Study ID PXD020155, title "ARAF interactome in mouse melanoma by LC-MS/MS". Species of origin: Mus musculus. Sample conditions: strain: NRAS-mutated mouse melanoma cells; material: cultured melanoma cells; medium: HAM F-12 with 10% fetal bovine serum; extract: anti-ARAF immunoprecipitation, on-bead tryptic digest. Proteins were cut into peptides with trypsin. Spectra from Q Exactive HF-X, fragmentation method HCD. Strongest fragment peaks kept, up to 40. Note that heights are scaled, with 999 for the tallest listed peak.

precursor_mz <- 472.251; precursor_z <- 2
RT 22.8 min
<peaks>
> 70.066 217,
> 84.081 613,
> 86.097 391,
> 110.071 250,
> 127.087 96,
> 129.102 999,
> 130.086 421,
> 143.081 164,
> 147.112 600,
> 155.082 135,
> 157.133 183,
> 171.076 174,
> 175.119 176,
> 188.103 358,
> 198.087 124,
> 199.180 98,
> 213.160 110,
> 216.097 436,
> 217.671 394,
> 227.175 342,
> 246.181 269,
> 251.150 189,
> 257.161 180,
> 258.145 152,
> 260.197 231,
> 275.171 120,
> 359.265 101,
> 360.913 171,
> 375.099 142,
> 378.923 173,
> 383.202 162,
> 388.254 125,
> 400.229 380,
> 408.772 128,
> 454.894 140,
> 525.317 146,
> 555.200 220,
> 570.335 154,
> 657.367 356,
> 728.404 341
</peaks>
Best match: NTASGLPQR [0.99]
Mods: none
Molecular formula: C38H66N14O14
Matched intensity: 34%
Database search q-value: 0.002
Taxon: Mus musculus
Measured neutral mass: 942.487 Da
Order taken from the database: N1-T2, P7-Q8
Peaks accounted for:
* 70.066 = Imm-P
* 86.097 = Imm-L/I
* 175.119 = y1
* 188.103 = a2
* 198.087 = b2-H2O
* 216.097 = b2
* 257.161 = y4++
* 258.145 = internal-SGL
* 383.202 = y3-NH3
* 400.229 = y3
* 570.335 = y5
* 657.367 = y6
* 728.404 = y7